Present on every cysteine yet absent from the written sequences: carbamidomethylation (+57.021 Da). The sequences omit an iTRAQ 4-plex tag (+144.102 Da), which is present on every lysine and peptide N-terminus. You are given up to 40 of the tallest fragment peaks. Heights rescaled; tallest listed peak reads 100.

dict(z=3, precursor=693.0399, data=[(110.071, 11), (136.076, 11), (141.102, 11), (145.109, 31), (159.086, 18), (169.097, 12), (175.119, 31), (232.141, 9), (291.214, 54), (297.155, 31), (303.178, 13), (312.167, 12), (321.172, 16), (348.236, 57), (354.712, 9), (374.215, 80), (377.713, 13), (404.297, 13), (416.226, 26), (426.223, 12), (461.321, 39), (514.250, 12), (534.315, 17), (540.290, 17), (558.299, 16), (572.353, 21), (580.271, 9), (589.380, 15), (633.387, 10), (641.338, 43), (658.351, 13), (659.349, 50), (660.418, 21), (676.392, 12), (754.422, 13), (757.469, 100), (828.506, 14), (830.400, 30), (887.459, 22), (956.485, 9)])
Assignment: SAAPSTLDSSSTAPAQLGK
Estimated probability: 0.99
PTMs: only the fixed ones
Molecular formula: C82[13C]6H149N23[15N]2O32
Calculated monoisotopic mass: 2076.0942 Da
Intensity explained: 72%
Bond coverage: 13 of 18
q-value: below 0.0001
From protein: Signal recognition particle receptor subunit beta (Srprb, P47758)
Protein positions: 207-225
Taxon: Mus musculus
Stretches of unproven order: P4-S5, L7-D8, S9-T12
Labelled peaks:
y1: 291.214
y2: 348.236
y3: 461.321
y4: 589.380
y5: 660.418
y6: 757.469
y7: 828.506
b1: 232.141
b2: 303.178
b3: 374.215
b5: 558.299
b6: 659.349
b8: 887.459
y4-NH3: 572.353
b5-H2O: 540.290
b6-H2O: 641.338
b7-H2O: 754.422
b9-H2O: 956.485
internal AP-CO: 141.102
internal AP: 169.097
internal PAQ: 297.155
internal PSTLD: 514.250
whole tag: 145.109

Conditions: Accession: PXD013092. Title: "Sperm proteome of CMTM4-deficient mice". Sample organism: Mus musculus. Sample conditions: material: sperm; itraq mix: Cmtm4 knockout and wild type. The sample was digested using trypsin. The peptides were measured on Q Exactive.